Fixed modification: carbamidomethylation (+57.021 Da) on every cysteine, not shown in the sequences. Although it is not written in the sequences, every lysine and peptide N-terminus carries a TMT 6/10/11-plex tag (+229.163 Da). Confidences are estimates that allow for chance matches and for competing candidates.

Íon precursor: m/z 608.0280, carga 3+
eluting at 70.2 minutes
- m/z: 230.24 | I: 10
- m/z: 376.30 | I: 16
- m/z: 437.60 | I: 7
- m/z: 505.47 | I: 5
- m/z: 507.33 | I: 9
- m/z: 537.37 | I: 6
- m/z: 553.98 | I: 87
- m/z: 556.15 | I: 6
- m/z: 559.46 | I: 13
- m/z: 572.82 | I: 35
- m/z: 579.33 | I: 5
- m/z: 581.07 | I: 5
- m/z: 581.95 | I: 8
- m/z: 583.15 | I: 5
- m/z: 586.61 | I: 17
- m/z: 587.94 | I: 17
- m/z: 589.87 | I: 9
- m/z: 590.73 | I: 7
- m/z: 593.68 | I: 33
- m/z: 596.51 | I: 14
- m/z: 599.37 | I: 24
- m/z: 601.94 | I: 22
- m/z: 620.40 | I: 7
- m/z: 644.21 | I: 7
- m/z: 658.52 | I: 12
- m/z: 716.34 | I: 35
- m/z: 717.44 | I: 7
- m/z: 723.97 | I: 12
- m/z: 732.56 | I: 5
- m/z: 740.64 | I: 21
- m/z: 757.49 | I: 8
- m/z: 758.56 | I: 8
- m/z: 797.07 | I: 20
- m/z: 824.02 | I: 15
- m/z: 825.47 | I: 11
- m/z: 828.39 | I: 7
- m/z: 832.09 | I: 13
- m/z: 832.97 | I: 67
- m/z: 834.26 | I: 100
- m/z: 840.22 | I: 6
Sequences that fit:
1. LGSNDKEIMK (confident)
Theoretical neutral mass: 1821.0639 Da; Mass error: -0.9 ppm; Matched intensity: 32%; Cleavages seen: 6 of 9; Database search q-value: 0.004; Source protein: Tubulointerstitial nephritis antigen-like (TINAGL1, Q9GZM7); Protein positions: 346-355; Protein's organism: Homo sapiens; Observed mass: 1821.062 Da; Stretches of unproven order: G2-D5
Ion assignments: 553.98 y_5(2+) | 716.34 b_5 | 601.94 b_7(2+) | 740.64 y_9(2+) | 376.30 y_1 | 723.97 b_9(2+) | 658.52 b_8(2+) | 507.33 y_2 | 620.40 y_3 | 717.44 b_5 iso1 | 537.37 b_6(2+)

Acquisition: Source species: Homo sapiens. Recorded for this sample: run type: fraction series; material: hiPSC-derived pancreatic endocrine cells and adult pancreatic islets (mixed in TMT pool); extract: basic pH reversed-phase peptide fraction. The digest was prepared with trypsin. Which instrument and fragmentation? Orbitrap Fusion and CID. Low-resolution MS/MS; allow 0.5 m/z on fragment masses.